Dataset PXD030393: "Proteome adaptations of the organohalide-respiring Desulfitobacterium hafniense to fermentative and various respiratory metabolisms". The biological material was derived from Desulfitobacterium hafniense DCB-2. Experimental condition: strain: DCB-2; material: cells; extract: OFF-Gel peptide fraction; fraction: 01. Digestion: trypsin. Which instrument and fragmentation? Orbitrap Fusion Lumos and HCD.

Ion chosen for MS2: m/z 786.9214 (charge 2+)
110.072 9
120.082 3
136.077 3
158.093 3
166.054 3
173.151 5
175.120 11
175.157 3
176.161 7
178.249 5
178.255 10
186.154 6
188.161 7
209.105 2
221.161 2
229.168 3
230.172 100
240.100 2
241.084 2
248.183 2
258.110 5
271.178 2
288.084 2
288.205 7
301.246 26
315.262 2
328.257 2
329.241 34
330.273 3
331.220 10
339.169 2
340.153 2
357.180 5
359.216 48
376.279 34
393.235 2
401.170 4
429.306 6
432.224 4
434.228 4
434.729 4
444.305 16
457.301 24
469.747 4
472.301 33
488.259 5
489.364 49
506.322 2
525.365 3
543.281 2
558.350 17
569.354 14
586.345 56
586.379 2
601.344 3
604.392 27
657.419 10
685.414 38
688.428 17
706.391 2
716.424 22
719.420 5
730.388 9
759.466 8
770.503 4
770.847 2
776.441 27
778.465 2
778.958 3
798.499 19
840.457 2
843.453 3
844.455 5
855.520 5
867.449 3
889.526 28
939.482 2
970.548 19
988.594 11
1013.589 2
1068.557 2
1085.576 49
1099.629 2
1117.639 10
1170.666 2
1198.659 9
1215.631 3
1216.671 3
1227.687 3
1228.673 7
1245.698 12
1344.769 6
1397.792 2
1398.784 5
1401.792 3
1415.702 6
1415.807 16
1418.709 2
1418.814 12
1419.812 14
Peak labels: imm. H at 110.072, imm. F at 120.082, y1-NH3+ at 158.093, y1+ at 175.120, cleaved tag at 230.172, y2-NH3+ at 271.178, y2+ at 288.205, a1+ at 331.220, b1+ at 359.216, b5++ at 434.228, b6++ at 469.747, b2+ at 488.259, b7++ at 543.281, b3+ at 601.344, y6+ at 706.391, b4+ at 730.388, y7+ at 843.453, b5+ at 867.449, y9-NH3+ at 1068.557, y9+ at 1085.576
Top candidate: (+229.16)-EELEHAFAELR
How sure: 99%
Alternatives: nothing close
PTMs: a TMT 6/10/11-plex tag on the N-terminus; Chemical formula: C67[13C]4H110N17[15N]O22; Theoretical neutral mass: 1571.8147 Da; Matched intensity: 26%; Backbone bonds with an ion: 9 of 10; From protein: Pirin domain protein (Dhaf_4026, B8FT20); Location: 260-270; Protein's organism: Desulfitobacterium hafniense; Order taken from the database: A8-E9